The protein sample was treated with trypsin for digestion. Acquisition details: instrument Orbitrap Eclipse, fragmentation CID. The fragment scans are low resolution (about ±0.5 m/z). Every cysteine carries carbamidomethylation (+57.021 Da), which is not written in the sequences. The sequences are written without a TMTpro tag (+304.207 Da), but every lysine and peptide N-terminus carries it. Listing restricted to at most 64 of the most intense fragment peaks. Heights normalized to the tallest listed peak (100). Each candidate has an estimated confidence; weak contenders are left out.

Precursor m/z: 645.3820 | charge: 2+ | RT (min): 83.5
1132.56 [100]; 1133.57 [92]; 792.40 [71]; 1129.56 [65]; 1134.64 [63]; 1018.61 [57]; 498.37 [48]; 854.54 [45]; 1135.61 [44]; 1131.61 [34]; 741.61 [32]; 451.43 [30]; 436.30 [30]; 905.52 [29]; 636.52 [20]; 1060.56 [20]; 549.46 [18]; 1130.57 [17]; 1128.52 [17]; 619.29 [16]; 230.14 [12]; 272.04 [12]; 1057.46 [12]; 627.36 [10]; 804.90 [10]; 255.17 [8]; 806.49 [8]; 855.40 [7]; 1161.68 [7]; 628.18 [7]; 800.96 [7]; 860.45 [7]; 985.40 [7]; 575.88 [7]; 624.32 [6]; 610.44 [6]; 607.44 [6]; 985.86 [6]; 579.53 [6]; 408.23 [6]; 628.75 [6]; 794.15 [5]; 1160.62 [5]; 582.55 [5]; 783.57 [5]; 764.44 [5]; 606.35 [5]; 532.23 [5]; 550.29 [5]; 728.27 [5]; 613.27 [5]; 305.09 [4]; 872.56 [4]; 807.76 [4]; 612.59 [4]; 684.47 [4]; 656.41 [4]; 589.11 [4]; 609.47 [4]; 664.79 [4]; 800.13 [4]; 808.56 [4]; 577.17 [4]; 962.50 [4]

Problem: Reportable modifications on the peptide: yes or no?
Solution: Nope.

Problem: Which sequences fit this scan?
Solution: MLGGEIIPR
Probability: 0.99

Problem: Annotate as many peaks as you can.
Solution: {"255.17": "y2-NH3", "272.04": "y2", "408.23": "a1", "436.30": "b1", "498.37": "y4", "549.46": "b2", "550.29": "b2 iso1", "606.35": "b3", "609.47": "y5-H2O", "610.44": "y5-NH3", "627.36": "y5", "636.52": "parent-H2O 2+", "684.47": "y6", "741.61": "y7", "764.44": "a5", "792.40": "b5", "854.54": "y8", "855.40": "y8 iso1", "905.52": "b6", "1018.61": "b7"}

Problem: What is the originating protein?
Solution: DNA damage-binding protein 1 (Ddb1, Q3U1J4), residues 581 to 589.

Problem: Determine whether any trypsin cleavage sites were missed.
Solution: It has none.